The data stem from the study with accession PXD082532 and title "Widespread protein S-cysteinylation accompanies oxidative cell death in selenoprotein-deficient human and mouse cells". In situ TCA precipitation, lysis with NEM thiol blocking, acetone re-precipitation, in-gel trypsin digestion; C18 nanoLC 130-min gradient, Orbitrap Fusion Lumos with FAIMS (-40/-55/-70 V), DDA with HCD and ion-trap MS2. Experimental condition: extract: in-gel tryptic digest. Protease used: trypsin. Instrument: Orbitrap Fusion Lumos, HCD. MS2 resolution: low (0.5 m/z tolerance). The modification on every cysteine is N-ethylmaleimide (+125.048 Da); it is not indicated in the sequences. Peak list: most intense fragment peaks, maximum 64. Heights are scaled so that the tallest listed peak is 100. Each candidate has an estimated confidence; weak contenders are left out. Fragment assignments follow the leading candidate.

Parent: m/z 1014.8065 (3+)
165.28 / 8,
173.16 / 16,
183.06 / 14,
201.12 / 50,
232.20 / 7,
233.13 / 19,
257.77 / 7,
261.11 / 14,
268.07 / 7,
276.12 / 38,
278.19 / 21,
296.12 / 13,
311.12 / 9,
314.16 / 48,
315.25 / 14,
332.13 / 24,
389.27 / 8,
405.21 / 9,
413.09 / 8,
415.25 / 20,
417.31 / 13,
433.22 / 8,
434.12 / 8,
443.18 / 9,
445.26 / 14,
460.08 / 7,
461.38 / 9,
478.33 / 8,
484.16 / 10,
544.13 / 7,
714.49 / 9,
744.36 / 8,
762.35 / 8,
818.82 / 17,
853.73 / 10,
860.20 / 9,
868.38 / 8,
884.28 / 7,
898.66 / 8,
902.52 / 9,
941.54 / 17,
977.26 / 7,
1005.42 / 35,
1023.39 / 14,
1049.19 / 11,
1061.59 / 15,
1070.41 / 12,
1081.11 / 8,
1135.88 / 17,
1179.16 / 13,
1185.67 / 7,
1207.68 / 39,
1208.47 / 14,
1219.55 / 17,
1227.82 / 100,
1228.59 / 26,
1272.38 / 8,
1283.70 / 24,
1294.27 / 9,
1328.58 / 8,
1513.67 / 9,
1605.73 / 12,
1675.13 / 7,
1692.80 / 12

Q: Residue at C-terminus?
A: K, lysine.

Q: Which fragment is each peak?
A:
mz,ion
173.16,a2
183.06,b2-H2O
201.12,b2
261.11,y2-NH3
278.19,y2
296.12,b3-H2O
314.16,b3
443.18,b4-H2O
478.33,y4
818.82,y21 3+
902.52,b8-H2O or y15-H2O 2+
941.54,y8
977.26,y16 2+
1005.42,y17 2+
1070.41,y9
1135.88,y19 2+
1179.16,y20 2+
1207.68,y10
1227.82,y21 2+
1605.73,y13
1692.80,y14

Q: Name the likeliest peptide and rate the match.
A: EALFQPSFLGMESCGIHETTFNSIMK
ID confidence: 0.99

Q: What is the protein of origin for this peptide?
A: Actin, cytoplasmic 2 (ACTG1, P63261, Homo sapiens), residues 259 to 284 (not unique: other genes encoding it, 3).